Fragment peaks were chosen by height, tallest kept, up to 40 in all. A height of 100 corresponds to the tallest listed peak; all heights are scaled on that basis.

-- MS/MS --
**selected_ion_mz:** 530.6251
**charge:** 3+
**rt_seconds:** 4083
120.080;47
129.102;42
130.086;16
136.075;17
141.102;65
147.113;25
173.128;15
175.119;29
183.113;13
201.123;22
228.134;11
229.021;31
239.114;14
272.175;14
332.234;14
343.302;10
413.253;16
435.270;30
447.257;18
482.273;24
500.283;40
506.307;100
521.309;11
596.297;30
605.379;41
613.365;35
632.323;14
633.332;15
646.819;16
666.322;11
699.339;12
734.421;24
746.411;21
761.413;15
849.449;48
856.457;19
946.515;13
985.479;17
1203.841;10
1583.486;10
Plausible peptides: no confident match
Precursor neutral mass: 1588.853 Da

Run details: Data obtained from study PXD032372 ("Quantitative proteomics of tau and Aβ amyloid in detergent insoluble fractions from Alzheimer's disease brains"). Sample species: Homo sapiens. The sample: material: frontal cortex; clinical group: Alzheimer's disease. Digestion protease: trypsin. The peptide ions were fragmented by HCD; the mass spectrometer was Orbitrap Eclipse.